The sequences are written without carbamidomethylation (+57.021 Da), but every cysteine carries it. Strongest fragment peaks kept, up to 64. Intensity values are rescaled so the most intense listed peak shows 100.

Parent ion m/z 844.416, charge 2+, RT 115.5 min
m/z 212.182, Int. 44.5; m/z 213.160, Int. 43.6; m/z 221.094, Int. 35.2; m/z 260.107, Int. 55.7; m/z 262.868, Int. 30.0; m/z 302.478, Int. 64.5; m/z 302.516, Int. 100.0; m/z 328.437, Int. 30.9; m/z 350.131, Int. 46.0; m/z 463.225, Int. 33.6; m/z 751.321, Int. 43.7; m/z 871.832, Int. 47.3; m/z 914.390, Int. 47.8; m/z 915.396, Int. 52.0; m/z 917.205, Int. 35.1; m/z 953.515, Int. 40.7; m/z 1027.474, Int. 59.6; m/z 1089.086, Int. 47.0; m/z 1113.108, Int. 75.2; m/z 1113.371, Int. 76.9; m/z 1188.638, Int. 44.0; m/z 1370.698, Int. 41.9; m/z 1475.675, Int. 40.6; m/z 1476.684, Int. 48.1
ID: VLGYEVLYWTDDSK (very likely)
Mods: none | Theoretical neutral mass: 1686.8141 Da | Explained intensity: 28% | Cleavages seen: 4 of 13 | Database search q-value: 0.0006 | Observed mass: 1686.817 Da | Order not fixed by the main ion series: V1-L2, G3-V6, W9-K14
What each peak is:
m/z 212.182, Int. 44.5 [unassigned]; m/z 213.160, Int. 43.6 [b2]; m/z 221.094, Int. 35.2 [unassigned]; m/z 260.107, Int. 55.7 [unassigned]; m/z 262.868, Int. 30.0 [unassigned]; m/z 302.478, Int. 64.5 [unassigned]; m/z 302.516, Int. 100.0 [unassigned]; m/z 328.437, Int. 30.9 [unassigned]; m/z 350.131, Int. 46.0 [unassigned]; m/z 463.225, Int. 33.6 [unassigned]; m/z 751.321, Int. 43.7 [y6]; m/z 871.832, Int. 47.3 [unassigned]; m/z 914.390, Int. 47.8 [y7]; m/z 915.396, Int. 52.0 [y7 isotope]; m/z 917.205, Int. 35.1 [unassigned]; m/z 953.515, Int. 40.7 [unassigned]; m/z 1027.474, Int. 59.6 [y8]; m/z 1089.086, Int. 47.0 [unassigned]; m/z 1113.108, Int. 75.2 [unassigned]; m/z 1113.371, Int. 76.9 [unassigned]; m/z 1188.638, Int. 44.0 [unassigned]; m/z 1370.698, Int. 41.9 [unassigned]; m/z 1475.675, Int. 40.6 [y12]; m/z 1476.684, Int. 48.1 [y12 isotope]

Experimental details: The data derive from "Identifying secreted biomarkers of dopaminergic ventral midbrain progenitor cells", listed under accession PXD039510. Derived from Homo sapiens. Recorded for this sample: method: label-free LC-MS/MS, Q Exactive HF-X. The protease here was trypsin. How were the ions fragmented? By HCD.